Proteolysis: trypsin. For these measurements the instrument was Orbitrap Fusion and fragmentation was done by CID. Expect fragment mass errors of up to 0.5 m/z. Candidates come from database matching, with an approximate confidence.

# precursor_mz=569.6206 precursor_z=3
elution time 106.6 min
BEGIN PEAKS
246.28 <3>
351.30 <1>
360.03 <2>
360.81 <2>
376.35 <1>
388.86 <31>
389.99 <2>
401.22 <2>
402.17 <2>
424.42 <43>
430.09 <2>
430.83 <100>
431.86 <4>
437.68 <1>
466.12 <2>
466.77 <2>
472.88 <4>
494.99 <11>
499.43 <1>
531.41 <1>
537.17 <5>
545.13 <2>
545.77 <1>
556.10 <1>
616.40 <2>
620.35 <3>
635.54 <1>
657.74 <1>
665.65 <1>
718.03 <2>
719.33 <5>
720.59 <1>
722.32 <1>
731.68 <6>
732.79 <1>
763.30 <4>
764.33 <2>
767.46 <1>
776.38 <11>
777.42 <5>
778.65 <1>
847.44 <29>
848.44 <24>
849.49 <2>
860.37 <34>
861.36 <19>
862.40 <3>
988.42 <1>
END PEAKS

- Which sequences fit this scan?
  (tmt)-EFGGVGAPPS(ph)PGVAR (99%)

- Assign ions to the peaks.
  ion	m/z
y2	246.28
y4	402.17
y7	763.30
y8	860.37
y8^2	430.83
y9^2	466.12
y10	988.42
y10^2	494.99
b4	620.35
b5	719.33
b6	776.38
b6^2	388.86
b7	847.44
b7^2	424.42
b8^2	472.88
y7 13C	764.33
b6 13C	777.42
y8 13C	861.36

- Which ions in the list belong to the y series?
  y2, y4, y7, y8, y9 and y10.

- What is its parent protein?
  Synaptojanin-1 (Synj1, Q8CHC4), residues 1138 to 1152.

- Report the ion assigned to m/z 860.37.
  The peak at m/z 860.37 belongs to y8, i.e. the last 8 residues (PPSPGVAR), charge 1+.